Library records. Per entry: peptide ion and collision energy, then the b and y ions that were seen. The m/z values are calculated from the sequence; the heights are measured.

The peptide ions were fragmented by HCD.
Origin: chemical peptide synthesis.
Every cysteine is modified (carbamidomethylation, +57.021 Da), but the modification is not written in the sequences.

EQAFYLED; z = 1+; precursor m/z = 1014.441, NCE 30
258.108 56 b2
263.087 15 y2
329.146 100 b3
376.171 13 y3
476.214 33 b4
539.235 10 y4
639.277 13 b5
752.361 8 b6

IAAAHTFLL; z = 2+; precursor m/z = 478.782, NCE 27
132.102 77 y1
185.128 49 b2
245.186 24 y2
256.166 3 b3
283.158 5 b6^2+
356.692 15 b7^2+
464.262 8 b5
565.309 16 b6
630.361 7 y5
701.398 9 y6
712.378 100 b7
772.435 58 y7
825.462 57 b8
843.472 69 y8

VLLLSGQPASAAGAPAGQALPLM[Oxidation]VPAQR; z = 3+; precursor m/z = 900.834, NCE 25
175.119 3 y1
213.160 5 b2
326.244 8 b3
439.328 5 b4
464.258 34 y8^2+
471.267 25 y4
520.800 8 y9^2+
526.360 3 b5
570.336 6 y5
583.381 1 b6
648.858 2 y12^2+
711.440 20 b7
717.371 5 y6
732.903 23 y14^2+
796.932 2 y16^2+
830.455 3 y7
832.451 3 y17^2+
879.530 3 b9
927.508 100 y8
966.562 2 b10
995.531 8 y21^2+
1037.599 3 b11
1040.592 16 y9
1108.636 4 b12
1111.629 8 y10
1131.587 1 y24^2+
1165.658 3 b13
1236.695 22 b14
1239.688 3 y11
1296.709 4 y12
1404.785 2 b16
1464.799 6 y14
1773.986 3 b20

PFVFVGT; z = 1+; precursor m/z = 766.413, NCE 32
245.128 98 b2
276.155 3 y3
344.197 100 b3
423.224 3 y4
491.265 55 b4
590.334 10 b5
647.355 2 b6

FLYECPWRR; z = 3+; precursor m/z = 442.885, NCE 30
175.119 8 y1
261.160 4 b2
307.680 2 y4^2+
387.695 17 y5^2+
452.216 9 y6^2+
533.748 100 y7^2+
590.290 35 y8^2+
614.352 2 y4

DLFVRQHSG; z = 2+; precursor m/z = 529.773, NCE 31
163.071 35 y2
229.118 63 b2
300.130 15 y3
342.183 4 y6^2+
376.187 28 b3
415.717 79 y7^2+
428.189 3 y4
448.741 68 b7^2+
472.259 58 y8^2+
492.257 59 b8^2+
584.290 49 y5
631.356 18 b5
683.358 61 y6
759.415 54 b6
830.427 100 y7
896.474 25 b7

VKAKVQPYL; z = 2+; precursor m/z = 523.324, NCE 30
132.102 17 y1
228.171 26 b2
295.165 18 y2
299.208 4 b3
327.719 2 b6^2+
376.245 22 b7^2+
392.218 51 y3
409.742 2 y7^2+
457.777 52 b8^2+
473.790 46 y8^2+
520.277 5 y4
526.371 8 b5
654.430 37 b6
747.440 10 y6
751.482 6 b7
818.477 100 y7
914.546 10 b8
946.572 9 y8

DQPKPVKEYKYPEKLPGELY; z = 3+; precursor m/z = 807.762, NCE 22
244.093 20 b2
578.282 40 y5
607.332 60 b10^2+
688.864 100 b11^2+
922.499 40 b8
1045.556 40 y9
1089.596 20 y18^2+

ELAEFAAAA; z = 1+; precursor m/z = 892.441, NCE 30
161.092 12 y2
232.129 4 y3
243.134 9 b2
314.171 100 b3
443.214 15 b4
590.282 7 b5
661.319 26 b6
732.356 20 b7
803.393 6 b8

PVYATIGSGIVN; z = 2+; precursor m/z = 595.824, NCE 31
133.061 100 y1
197.128 12 b2
232.129 56 y2
360.192 12 b3
431.229 16 b4
532.277 22 b5
546.288 3 y6
645.361 12 b6
702.382 5 b7
789.414 5 b8
846.436 46 b9
959.520 19 b10
1058.588 6 b11

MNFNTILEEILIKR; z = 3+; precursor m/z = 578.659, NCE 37
175.119 37 y1
246.091 50 b2
265.195 5 y4^2+
303.214 21 y2
321.737 6 y5^2+
386.258 3 y6^2+
393.159 7 b3
416.298 34 y3
450.779 5 y7^2+
507.202 2 b4
507.321 18 y8^2+
529.382 55 y4
563.863 6 y9^2+
608.250 4 b5
614.387 6 y10^2+
642.466 40 y5
671.409 5 y11^2+
721.334 2 b6
744.943 3 y12^2+
771.509 49 y6
801.964 1 y13^2+
900.551 77 y7
1013.635 100 y8
1126.719 21 y9
1227.767 13 y10
1341.810 6 y11

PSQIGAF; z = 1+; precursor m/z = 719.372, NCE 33
166.086 3 y1
185.092 7 b2
237.123 4 y2
294.145 5 y3
313.151 100 b3
407.229 6 y4
426.235 20 b4
483.256 6 b5
554.293 12 b6

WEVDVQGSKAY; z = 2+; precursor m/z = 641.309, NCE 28
182.081 70 y1
253.118 8 y2
316.129 87 b2
381.213 9 y3
415.198 12 b3
468.245 10 y4
525.267 31 y5
530.225 16 b4
550.772 7 b10^2+
629.293 6 b5
653.325 21 y6
752.394 27 y7
757.352 3 b6
814.373 2 b7
867.421 52 y8
966.489 100 y9
1029.500 4 b9
1095.532 32 y10
1100.537 17 b10